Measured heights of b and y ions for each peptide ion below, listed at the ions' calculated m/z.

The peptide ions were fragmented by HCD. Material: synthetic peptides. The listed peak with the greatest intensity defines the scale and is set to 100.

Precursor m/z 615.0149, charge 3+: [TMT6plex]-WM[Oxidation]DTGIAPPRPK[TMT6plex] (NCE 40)
  237.1679 3 [y2++]
  363.7448 5 [y4++]
  376.2757 14 [y1+]
  412.2712 49 [y5++]
  416.2495 31 [b1+]
  447.7898 17 [y6++]
  473.3285 100 [y2+]
  504.3318 4 [y7++]
  532.8425 54 [y8++]
  563.2849 3 [b2+]
  583.3664 77 [y9++]
  629.4296 2 [y3+]
  640.8798 14 [y10++]
  678.3119 7 [b3+]
  714.3975 2 [y11++]
  726.4824 12 [y4+]
  779.3596 3 [b4+]
  823.5352 62 [y5+]
  836.3810 23 [b5+]
  894.5723 36 [y6+]
  949.4651 9 [b6+]
  1020.5022 6 [b7+]
  1064.6777 18 [y8+]
  1165.7255 16 [y9+]
  1280.7524 12 [y10+]

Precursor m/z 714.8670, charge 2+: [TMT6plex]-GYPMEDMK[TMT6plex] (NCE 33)
  287.1917 43 [b1+]
  376.2757 29 [y1+]
  450.2550 100 [b2+]
  507.3162 100 [y2+]
  622.3431 21 [y3+]
  751.3857 7 [y4+]
  807.3909 14 [b5+]
  922.4178 57 [b6+]
  979.4790 86 [y6+]
  1142.5424 7 [y7+]

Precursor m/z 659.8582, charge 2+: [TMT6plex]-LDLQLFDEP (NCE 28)
  116.0706 90 [y1+]
  360.1401 4 [y3+]
  458.2812 9 [b2+]
  571.3653 13 [b3+]
  699.4238 100 [b4+]
  812.5079 100 [b5+]
  959.5764 38 [b6+]
  1074.6033 47 [b7+]
  1203.6459 80 [b8+]

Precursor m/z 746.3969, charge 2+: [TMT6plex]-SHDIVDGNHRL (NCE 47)
  288.2030 11 [y2+]
  317.2022 32 [b1+]
  425.2619 12 [y3+]
  454.2611 12 [b2+]
  569.2881 100 [b3+]
  596.3263 71 [y5+]
  682.3721 16 [b4+]
  711.3533 6 [y6+]
  781.4406 7 [b5+]
  810.4217 14 [y7+]
  896.4675 13 [b6+]
  923.5057 13 [y8+]
  1038.5327 6 [y9+]
  1067.5319 6 [b8+]

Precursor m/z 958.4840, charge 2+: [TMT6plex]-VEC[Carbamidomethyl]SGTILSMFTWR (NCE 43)
  175.1190 100 [y1+]
  329.2386 76 [b1+]
  361.1983 27 [y2+]
  458.2812 55 [b2+]
  462.2459 10 [y3+]
  609.3143 8 [y4+]
  618.3119 23 [b3+]
  705.3439 14 [b4+]
  740.3549 13 [y5+]
  762.3654 21 [b5+]
  827.3868 11 [y6+]
  863.4130 60 [b6+]
  940.4709 8 [y7+]
  976.4971 37 [b7+]
  1089.5812 15 [b8+]
  1176.6132 7 [b9+]
  1211.6241 6 [y10+]

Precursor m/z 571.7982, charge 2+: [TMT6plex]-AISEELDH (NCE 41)
  156.0768 100 [y1+]
  271.1037 32 [y2+]
  301.2073 31 [b1+]
  384.1878 5 [y3+]
  414.2914 25 [b2+]
  501.3234 19 [b3+]
  630.3660 39 [b4+]
  759.4086 59 [b5+]
  872.4927 9 [b6+]
  987.5196 24 [b7+]

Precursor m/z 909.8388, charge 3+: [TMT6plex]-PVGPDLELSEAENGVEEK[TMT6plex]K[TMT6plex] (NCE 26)
  367.2704 28 [y2++]
  376.2757 70 [y1+]
  426.2914 74 [b2+]
  431.7917 24 [y3++]
  483.3128 45 [b3+]
  496.3130 13 [y4++]
  545.8472 13 [y5++]
  574.3580 33 [y6++]
  631.3795 46 [y7++]
  695.3926 100 [b5+]
  695.9008 15 [y8++]
  731.4193 31 [y9++]
  733.5336 19 [y2+]
  795.9406 13 [y10++]
  808.4766 33 [b6+]
  839.4566 21 [y11++]
  862.5762 20 [y3+]
  895.9987 22 [y12++]
  937.5192 82 [b7+]
  960.5200 14 [y13++]
  991.6188 47 [y4+]
  1017.0620 37 [y14++]
  1050.6033 31 [b8+]
  1090.6873 11 [y5+]
  1123.1018 26 [y16++]
  1137.6353 14 [b9+]
  1147.7087 33 [y6+]
  1151.6125 43 [y17++]
  1176.6204 13 [b18++]
  1201.1467 9 [y18++]
  1261.7516 28 [y7+]
  1266.6779 25 [b10+]
  1337.7150 10 [b11+]
  1390.7942 19 [y8+]
  1461.8313 21 [y9+]
  1466.7576 17 [b12+]
  1590.8739 9 [y10+]
  1637.8220 6 [b14+]
  1677.9060 13 [y11+]
  1790.9900 7 [y12+]
  1994.9756 6 [b17+]

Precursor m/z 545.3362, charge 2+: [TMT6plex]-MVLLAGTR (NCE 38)
  175.1190 100 [y1+]
  276.1666 6 [y2+]
  361.2107 67 [b1+]
  404.2252 15 [y4+]
  460.2791 51 [b2+]
  517.3093 15 [y5+]
  573.3632 71 [b3+]
  630.3933 20 [y6+]
  686.4473 43 [b4+]
  729.4617 28 [y7+]
  757.4844 22 [b5+]
  814.5058 16 [b6+]
  915.5535 7 [b7+]

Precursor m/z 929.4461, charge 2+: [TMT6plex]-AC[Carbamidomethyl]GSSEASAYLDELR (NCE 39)
  175.1190 68 [y1+]
  288.2030 82 [y2+]
  301.2073 50 [b1+]
  417.2456 100 [y3+]
  461.2380 28 [b2+]
  518.2595 11 [b3+]
  532.2725 10 [y4+]
  605.2914 19 [b4+]
  645.3566 8 [y5+]
  692.3235 15 [b5+]
  808.4199 5 [y6+]
  821.3661 41 [b6+]
  879.4570 9 [y7+]
  892.4032 29 [b7+]
  966.4891 13 [y8+]
  979.4352 33 [b8+]
  1037.5262 26 [y9+]
  1050.4723 40 [b9+]
  1213.5356 24 [b10+]
  1253.6008 9 [y11+]
  1397.6543 21 [y13+]
  1441.6467 13 [b12+]
  1557.6849 14 [y14+]

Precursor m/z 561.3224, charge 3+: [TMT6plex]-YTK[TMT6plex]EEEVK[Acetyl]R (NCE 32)
  175.1190 65 [y1+]
  345.2245 5 [y2+]
  393.2336 11 [b1+]
  426.2732 10 [b3++]
  444.2929 19 [y3+]
  490.7945 22 [b4++]
  555.3158 100 [b5++]
  573.3355 16 [y4+]
  594.8429 11 [y7++]
  619.8371 85 [b6++]
  645.3668 24 [y8++]
  669.3713 58 [b7++]
  702.3781 9 [y5+]
  754.4241 66 [b8++]